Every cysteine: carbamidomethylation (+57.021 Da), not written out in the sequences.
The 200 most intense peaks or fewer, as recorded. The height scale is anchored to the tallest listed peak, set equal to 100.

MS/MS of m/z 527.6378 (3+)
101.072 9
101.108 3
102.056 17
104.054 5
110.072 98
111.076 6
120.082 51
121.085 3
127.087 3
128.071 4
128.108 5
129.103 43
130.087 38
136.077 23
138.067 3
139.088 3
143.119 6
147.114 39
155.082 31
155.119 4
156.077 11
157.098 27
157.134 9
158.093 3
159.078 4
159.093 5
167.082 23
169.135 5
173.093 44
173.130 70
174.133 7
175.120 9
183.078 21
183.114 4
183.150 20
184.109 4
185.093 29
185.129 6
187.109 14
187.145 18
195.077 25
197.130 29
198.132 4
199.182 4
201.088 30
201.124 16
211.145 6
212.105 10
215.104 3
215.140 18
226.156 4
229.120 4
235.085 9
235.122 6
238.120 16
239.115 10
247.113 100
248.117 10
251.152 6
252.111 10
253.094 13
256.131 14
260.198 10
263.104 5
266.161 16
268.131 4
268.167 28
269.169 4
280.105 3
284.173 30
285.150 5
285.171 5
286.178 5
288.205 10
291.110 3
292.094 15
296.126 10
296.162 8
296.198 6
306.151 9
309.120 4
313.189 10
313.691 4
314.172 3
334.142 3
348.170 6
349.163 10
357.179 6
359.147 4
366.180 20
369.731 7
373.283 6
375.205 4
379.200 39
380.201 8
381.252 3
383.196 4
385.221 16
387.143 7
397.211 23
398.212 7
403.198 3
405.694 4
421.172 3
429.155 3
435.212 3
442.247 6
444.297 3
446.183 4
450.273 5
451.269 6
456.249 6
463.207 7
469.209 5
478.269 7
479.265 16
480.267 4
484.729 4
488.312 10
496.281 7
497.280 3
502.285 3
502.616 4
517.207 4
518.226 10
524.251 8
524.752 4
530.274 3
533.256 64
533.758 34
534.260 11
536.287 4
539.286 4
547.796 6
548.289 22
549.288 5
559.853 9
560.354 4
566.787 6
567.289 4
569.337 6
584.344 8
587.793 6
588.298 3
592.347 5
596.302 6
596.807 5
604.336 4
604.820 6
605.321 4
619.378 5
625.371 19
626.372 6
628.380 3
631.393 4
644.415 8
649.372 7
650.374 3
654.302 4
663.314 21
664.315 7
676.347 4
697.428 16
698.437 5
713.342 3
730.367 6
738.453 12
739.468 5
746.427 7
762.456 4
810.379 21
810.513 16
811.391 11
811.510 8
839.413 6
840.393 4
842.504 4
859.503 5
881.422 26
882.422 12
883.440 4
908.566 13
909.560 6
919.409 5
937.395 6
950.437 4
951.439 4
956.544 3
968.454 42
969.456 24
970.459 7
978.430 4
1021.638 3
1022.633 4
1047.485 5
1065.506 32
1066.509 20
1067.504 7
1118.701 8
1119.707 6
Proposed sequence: NPNHPIGILHDLIK
Assignment confidence: 99%
Modifications: none; Calculated monoisotopic mass: 1579.8835 Da; Precursor error: +5.1 ppm; Explained intensity: 25%; Backbone bonds with an ion: 12 of 13; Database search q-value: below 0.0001; Source protein: Phenylalanine--tRNA ligase, mitochondrial (MSF1, Q5AD28); Protein's organism: Candida albicans; Residues the ladder does not order: N1-P2
Peak identities: 110.072 imm H, 129.103 y1-H2O, 147.114 y1, 130.087 y1-NH3, 268.167 internal PIG, 195.077 b2-NH3, 366.180 internal LHD, 625.371 y5, 187.145 y3^2+, 479.265 internal ILHD, 908.566 y8, 738.453 y6, 313.189 y5^2+, 260.198 y2, 349.163 internal PNH, 488.312 y4, 212.105 b2, 559.853 y10^2+, 1118.701 y10, 463.207 b4, 369.731 y6^2+, 596.302 b11-NH3^2+, 604.820 b11^2+, 626.372 y5 iso1, 373.283 y3, 111.076 imm H iso1, 730.367 b7, 1119.707 y10 iso1, 596.807 b11-NH3^2+ iso1, 619.378 y11-H2O^2+, 480.267 internal ILHD iso1, 605.321 b11^2+ iso1, 313.691 y5^2+ iso1, 446.183 b4-NH3, 1022.633 y9 iso1, 269.169 internal PIG iso1, 309.120 b3-NH3, 560.354 y10^2+ iso1, 184.109 a2, 631.393 internal PIGILH, 713.342 b7-NH3, 1021.638 y9, 435.212 a4, 628.380 y11^2+, 381.252 internal PIGI, 956.544 b9, 101.108 imm K
Probably mixed in: EAITVPSAFDYTHK, 3+, precursor 526.93. Ions: 201.088 b2, 284.173 y2, 314.172 b3, 385.221 y3, 548.289 y4, 663.314 y5, 810.379 y6, 881.422 y7, 968.454 y8, 1065.506 y9

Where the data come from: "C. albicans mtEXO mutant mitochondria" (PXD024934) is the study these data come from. Organism(s): Candida albicans. Recorded for this sample: material: isolated mitochondria; extract: FASP trypsin digest. The digestion used trypsin. Run on LTQ Orbitrap Elite, fragmented with HCD.